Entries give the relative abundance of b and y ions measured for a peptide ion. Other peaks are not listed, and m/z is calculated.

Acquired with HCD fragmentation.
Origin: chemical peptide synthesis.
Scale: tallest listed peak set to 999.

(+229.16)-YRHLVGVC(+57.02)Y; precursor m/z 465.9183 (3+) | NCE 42
182.08 310 y_1
275.17 50 b_2^2
342.11 70 y_2
343.70 290 b_3^2
393.23 40 b_1
400.24 380 b_4^2
449.78 330 b_5^2
478.29 999 b_6^2
527.82 80 b_7^2
549.33 200 b_2
686.39 110 b_3
799.48 100 b_4
898.55 50 b_5
955.57 210 b_6
1054.64 20 b_7

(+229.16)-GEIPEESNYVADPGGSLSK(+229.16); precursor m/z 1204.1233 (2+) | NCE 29
287.19 10 b_1
376.28 70 y_1
416.23 160 b_2
463.31 50 y_2
529.32 280 b_3
576.39 20 y_3
626.37 10 b_4
663.42 20 y_4
720.45 20 y_5
755.41 40 b_5
777.47 20 y_6
874.52 999 y_7
884.46 70 b_6
939.97 20 y_16^2
971.49 30 b_7
989.55 80 y_8
1060.58 80 y_9
1085.53 50 b_8
1159.65 60 y_10
1248.59 70 b_9
1322.72 20 y_11
1347.66 90 b_10
1418.70 50 b_11
1436.76 20 y_12
1523.79 30 y_13
1533.73 480 b_12
1878.93 80 y_16

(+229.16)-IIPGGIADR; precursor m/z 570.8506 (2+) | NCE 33
175.12 909 y_1
343.19 30 y_7^2
343.25 809 b_1
456.34 899 b_2
531.29 30 y_5
588.31 60 y_6
610.41 30 b_4
667.43 290 b_5
685.36 999 y_7
780.52 200 b_6
798.45 539 y_8
851.56 130 b_7
966.58 410 b_8

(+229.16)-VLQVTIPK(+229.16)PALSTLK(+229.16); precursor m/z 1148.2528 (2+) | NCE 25
329.24 110 b_1
376.28 100 y_1
442.32 80 b_2
489.36 40 y_2
570.38 140 b_3
669.45 260 b_4
706.97 200 y_9^2
763.51 70 y_10^2
770.50 250 b_5
814.03 70 y_11^2
863.57 50 y_12^2
883.58 919 b_6
958.61 220 y_7
960.62 100 b_14^2
984.14 120 y_14^2
1337.89 120 b_8
1412.92 999 y_9
1526.01 90 y_10
1627.06 120 y_11

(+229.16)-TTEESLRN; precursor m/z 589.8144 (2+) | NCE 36
133.06 110 y_1
289.16 60 y_2
331.22 170 b_1
402.25 80 y_3
432.27 130 b_2
489.28 440 y_4
523.79 380 b_7^2
561.31 500 b_3
618.32 390 y_5
690.35 769 b_4
747.36 180 y_6
777.38 999 b_5
848.41 440 y_7
890.47 330 b_6

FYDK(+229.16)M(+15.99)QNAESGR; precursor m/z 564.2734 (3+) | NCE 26
175.12 90 y_1
311.14 190 b_2
319.17 150 y_3
392.22 210 b_4^2
426.17 120 b_3
448.22 370 y_4
454.70 100 y_8^2
465.73 170 b_5^2
519.25 519 y_5
529.76 220 b_6^2
586.78 140 b_7^2
633.30 859 y_6
690.84 999 y_10^2
761.35 260 y_7
783.42 150 b_4
908.39 130 y_8

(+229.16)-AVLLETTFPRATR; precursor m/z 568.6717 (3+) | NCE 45
175.12 350 y_1
276.17 40 y_2
300.68 70 y_5^2
301.21 470 b_1
347.20 130 y_3
374.22 40 y_6^2
400.28 859 b_2
424.74 30 y_7^2
475.26 70 y_8^2
503.30 10 y_4
513.36 999 b_3
539.79 20 y_9^2
596.33 30 y_10^2
600.36 60 y_5
626.44 400 b_4
652.87 30 y_11^2
702.40 20 y_12^2
747.43 30 y_6
755.49 220 b_5
848.47 20 y_7
856.53 50 b_6
949.52 30 y_8
1078.56 30 y_9
1191.65 20 y_10

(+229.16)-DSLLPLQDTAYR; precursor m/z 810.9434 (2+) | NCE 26
175.12 160 y_1
345.20 320 b_1
432.23 120 b_2
510.27 759 y_4
545.31 300 b_3
625.29 30 y_5
658.40 999 b_4
868.53 80 b_6
963.49 729 y_8
996.59 40 b_7
1076.57 210 y_9
1111.62 549 b_8
1189.66 40 y_10
1276.69 250 y_11
1283.70 90 b_10
1446.77 80 b_11

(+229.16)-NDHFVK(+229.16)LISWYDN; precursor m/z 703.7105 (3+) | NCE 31
133.06 250 y_1
248.09 220 y_2
298.65 180 b_3^2
344.21 30 b_1
372.19 200 b_4^2
411.15 210 y_3
421.72 100 b_5^2
459.24 200 b_2
596.30 200 b_3
600.35 509 b_6^2
656.89 799 b_7^2
684.26 50 y_5
713.43 999 b_8^2
743.37 30 b_4
756.95 619 b_9^2
842.44 20 b_5
849.99 190 b_10^2
931.52 110 b_11^2
989.04 190 b_12^2
1267.69 30 y_8

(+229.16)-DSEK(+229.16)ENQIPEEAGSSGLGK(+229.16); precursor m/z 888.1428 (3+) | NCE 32
345.20 60 b_1
376.28 50 y_1
433.30 160 y_2
459.77 10 b_4^2
524.29 50 b_5^2
546.38 40 y_3
561.27 30 b_3
581.31 90 b_6^2
582.31 10 y_10^2
603.40 110 y_4
630.84 210 y_11^2
645.34 949 b_7^2
687.38 30 y_12^2
690.43 110 y_5
701.88 999 b_8^2
750.41 20 b_9^2
777.47 60 y_6
814.93 70 b_10^2
834.49 150 y_7
879.45 100 b_11^2
905.53 100 y_8
914.97 60 b_12^2
943.48 20 b_13^2
987.00 20 b_14^2
1030.51 10 b_15^2
1034.57 40 y_9
1059.02 10 b_16^2
1115.57 10 b_17^2
1159.62 10 y_18^2
1161.62 10 b_6
1163.61 20 y_10
1260.66 270 y_11
1289.67 40 b_7
1402.76 50 b_8

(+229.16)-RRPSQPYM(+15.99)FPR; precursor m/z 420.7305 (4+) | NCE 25
175.12 40 y_1
210.12 10 y_3^2
271.69 10 b_2^2
272.17 180 y_2
285.51 120 b_5^3
317.86 250 b_6^3
363.73 10 b_4^2
372.22 290 b_7^3
413.70 30 y_6^2
419.24 280 y_3
421.23 999 b_8^3
427.76 170 b_5^2
470.25 10 b_9^3
476.29 10 b_6^2
557.82 140 b_7^2
566.28 200 y_4
631.34 80 b_8^2
729.34 20 y_5
826.39 20 y_6

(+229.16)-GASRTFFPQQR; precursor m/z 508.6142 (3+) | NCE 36
120.08 859 F immonium
175.12 569 y_1
264.65 240 y_4^2
287.19 90 b_1
301.18 320 b_4^2
303.18 70 y_2
338.18 30 y_5^2
351.71 70 b_5^2
358.23 100 b_2
425.24 260 b_6^2
431.24 90 y_3
445.26 100 b_3
498.78 799 b_7^2
528.29 999 y_4
540.29 10 y_8^2
547.30 100 b_8^2
583.81 20 y_9^2
611.33 370 b_9^2
619.33 30 y_10^2
675.36 500 y_5
822.43 180 y_6
849.48 20 b_6
923.47 180 y_7
996.55 20 b_7
1221.66 20 b_9

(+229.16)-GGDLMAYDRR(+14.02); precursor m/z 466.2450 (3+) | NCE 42
173.12 290 y_2^2
189.13 370 y_1
230.63 10 y_3^2
287.19 20 b_1
312.17 20 y_4^2
344.21 50 b_2
345.24 70 y_2
347.69 20 y_5^2
413.21 30 y_6^2
459.24 999 b_3
469.75 120 y_7^2
572.32 280 b_4
694.36 20 y_5
703.36 70 b_5
774.40 30 b_6